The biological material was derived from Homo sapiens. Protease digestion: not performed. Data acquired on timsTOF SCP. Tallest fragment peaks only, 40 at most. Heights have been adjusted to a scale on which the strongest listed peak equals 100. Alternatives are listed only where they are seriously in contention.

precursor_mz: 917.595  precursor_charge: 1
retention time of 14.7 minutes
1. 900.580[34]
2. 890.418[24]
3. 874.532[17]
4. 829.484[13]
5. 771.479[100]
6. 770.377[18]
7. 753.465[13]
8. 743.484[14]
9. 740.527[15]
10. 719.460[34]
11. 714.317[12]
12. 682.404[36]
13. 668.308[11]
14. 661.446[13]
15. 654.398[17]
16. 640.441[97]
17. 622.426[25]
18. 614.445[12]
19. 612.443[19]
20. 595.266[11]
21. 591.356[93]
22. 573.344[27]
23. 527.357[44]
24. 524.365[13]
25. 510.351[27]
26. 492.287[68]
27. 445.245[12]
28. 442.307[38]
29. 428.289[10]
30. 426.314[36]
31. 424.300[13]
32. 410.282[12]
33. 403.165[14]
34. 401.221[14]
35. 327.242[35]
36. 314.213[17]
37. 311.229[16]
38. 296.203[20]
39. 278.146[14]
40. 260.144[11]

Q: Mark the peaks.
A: b7 771.479, b6 640.441, y5 591.356, y4 492.287, b5 527.357, int. KVTI 442.307, b4 426.314, b3 327.242, prec-NH3 900.580, y6 719.460, y5-H2O 573.344, b6-H2O 622.426, int. VTI-H2O 296.203, a6 612.443, int. VTI 314.213, y2 278.146, a7 743.484, b7-H2O 753.465, int. VTIM 445.245, y2-H2O 260.144, int. VKVT 428.289

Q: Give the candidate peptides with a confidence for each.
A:
  VVKVTIMK [0.99]

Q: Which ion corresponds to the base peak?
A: You are looking at b7 at m/z 771.479, which corresponds to the first 7 residues (VVKVTIM), charge 1+.

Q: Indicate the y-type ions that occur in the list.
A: y2, y4, y5 and y6.